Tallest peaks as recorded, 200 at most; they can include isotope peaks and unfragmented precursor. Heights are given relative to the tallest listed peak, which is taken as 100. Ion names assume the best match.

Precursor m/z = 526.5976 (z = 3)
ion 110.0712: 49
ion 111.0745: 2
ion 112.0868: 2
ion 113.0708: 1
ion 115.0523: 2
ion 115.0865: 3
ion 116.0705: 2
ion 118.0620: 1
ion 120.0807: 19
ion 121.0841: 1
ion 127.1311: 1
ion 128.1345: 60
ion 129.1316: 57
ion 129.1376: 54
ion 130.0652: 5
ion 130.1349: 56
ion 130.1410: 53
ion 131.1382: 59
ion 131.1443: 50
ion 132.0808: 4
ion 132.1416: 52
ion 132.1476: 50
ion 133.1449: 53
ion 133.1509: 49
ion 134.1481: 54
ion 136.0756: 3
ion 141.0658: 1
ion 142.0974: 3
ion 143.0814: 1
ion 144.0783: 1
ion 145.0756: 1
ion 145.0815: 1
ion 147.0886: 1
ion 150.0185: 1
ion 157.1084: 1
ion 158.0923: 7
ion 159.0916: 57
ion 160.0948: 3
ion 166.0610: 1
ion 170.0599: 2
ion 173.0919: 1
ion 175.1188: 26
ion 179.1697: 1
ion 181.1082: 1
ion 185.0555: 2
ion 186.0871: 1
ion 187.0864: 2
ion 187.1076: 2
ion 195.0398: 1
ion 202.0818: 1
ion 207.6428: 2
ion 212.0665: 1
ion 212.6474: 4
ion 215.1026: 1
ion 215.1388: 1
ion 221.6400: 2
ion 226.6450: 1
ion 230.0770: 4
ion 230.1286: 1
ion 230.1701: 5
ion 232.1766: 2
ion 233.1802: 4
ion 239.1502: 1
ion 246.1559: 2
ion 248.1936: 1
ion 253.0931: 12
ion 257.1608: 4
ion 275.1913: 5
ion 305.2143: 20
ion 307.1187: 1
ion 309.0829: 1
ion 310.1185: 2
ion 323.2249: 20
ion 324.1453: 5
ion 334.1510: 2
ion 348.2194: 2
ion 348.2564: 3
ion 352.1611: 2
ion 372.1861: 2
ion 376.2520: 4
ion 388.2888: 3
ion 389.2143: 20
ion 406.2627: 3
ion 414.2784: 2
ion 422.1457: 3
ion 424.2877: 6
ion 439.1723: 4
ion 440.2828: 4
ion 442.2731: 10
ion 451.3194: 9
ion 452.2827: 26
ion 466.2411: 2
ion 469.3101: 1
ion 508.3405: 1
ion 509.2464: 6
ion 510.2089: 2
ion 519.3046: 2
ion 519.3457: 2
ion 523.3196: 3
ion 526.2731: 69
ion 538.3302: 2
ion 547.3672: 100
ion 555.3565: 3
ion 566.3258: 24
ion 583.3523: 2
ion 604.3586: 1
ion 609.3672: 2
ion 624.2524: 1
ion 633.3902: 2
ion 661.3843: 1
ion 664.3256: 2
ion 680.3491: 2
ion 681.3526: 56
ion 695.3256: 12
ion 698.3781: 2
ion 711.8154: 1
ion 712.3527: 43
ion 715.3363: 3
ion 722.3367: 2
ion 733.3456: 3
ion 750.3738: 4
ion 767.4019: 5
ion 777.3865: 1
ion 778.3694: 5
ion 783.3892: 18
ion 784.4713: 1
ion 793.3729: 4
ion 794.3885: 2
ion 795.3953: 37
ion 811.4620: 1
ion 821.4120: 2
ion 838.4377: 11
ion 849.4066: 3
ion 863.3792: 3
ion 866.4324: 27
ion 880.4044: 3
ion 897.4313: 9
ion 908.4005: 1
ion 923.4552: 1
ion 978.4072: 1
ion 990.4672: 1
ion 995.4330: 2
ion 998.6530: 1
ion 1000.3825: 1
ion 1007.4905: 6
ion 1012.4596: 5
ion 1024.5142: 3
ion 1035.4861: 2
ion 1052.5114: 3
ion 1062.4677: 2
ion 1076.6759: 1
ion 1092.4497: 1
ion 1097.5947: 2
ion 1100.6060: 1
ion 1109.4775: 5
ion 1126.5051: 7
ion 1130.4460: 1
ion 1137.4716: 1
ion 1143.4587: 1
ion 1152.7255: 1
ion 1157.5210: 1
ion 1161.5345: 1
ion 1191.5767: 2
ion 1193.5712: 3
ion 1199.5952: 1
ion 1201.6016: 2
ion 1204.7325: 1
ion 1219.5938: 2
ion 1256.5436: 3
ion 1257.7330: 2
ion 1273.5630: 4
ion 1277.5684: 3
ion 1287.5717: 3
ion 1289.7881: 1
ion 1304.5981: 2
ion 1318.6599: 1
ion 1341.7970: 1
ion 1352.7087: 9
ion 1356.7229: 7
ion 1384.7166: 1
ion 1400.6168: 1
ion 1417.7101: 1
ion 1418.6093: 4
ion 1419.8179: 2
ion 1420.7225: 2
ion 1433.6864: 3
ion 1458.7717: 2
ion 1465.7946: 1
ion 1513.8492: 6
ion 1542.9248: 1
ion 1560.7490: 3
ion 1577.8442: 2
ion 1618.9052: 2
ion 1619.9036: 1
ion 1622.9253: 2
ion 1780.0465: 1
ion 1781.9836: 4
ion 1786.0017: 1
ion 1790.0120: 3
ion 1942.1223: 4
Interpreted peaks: y1 175.1188 | y3 389.2143 | y5 712.3527 | y6 783.3892 | y7 897.4313 | y8 1012.4596 | y9 1126.5051 | b1 452.2827 | b2 566.3258 | b3 681.3526 | b4 795.3953 | b5 866.4324 | b6 1052.5114 | b8 1304.5981 | y1-H2O 157.1084 | y1-NH3 158.0923 | y2-NH3 257.1608 | y3-NH3 372.1861 | y4-NH3 509.2464 | y5-NH3 695.3256 | y7-NH3 880.4044 | y8-NH3 995.4330 | y9-NH3 1109.4775 | b3-NH3 664.3256 | b4-H2O 777.3865 | b4-NH3 778.3694 | b5-NH3 849.4066 | b6-NH3 1035.4861 | b8-NH3 1287.5717 | a1 424.2877 | a2 538.3302 | a4 767.4019 | a5 838.4377 | a6 1024.5142 | internal NA 186.0871 | internal DV-CO 187.1076 | internal ND-CO 202.0818 | internal DV 215.1026 | internal ND 230.0770 | internal HD 253.0931 | internal WH 324.1453 | internal HDV 352.1611 | internal WHD 439.1723 | internal AWHD 510.2089 | imm. H 110.0712 | imm. R-NH3 112.0868 | imm. F 120.0807 | imm. W 159.0916 | tag ion 305.2143 | reporter ion 127.1311 | reporter ion 128.1345 | reporter ion 129.1316 | reporter ion 129.1376 | reporter ion 130.1349 | reporter ion 130.1410 | reporter ion 131.1382 | reporter ion 131.1443 | reporter ion 132.1416 | reporter ion 132.1476 | reporter ion 133.1449 | reporter ion 133.1509 | reporter ion 134.1481 | imm. H iso1 111.0745 | imm. F iso1 121.0841 | imm. W iso1 160.0948
Proposed sequence: [+304.2071]-FNDNAWHDVR, 99%
Formula: C64[13C]7H101N19[15N]2O20 | Theoretical neutral mass: 1576.7707 Da | Share of listed intensity explained: 72% | Backbone bonds with an ion: 9 of 9 | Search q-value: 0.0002 | Precursor neutral mass: 1576.771 Da | Order taken from the database: none

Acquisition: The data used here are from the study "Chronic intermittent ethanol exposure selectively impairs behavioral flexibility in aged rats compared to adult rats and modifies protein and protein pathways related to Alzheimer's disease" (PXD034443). The sample derives from Rattus norvegicus. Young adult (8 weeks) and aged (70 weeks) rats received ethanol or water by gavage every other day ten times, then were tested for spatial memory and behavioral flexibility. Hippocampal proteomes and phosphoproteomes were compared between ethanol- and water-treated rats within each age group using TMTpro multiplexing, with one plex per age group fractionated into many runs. Recorded for this sample: material: hippocampus; time: aged (70 weeks old at start); tmt mix: ethanol gavage and water gavage rats; fraction: 22. The digestion used trypsin. The spectra were recorded on Q Exactive HF.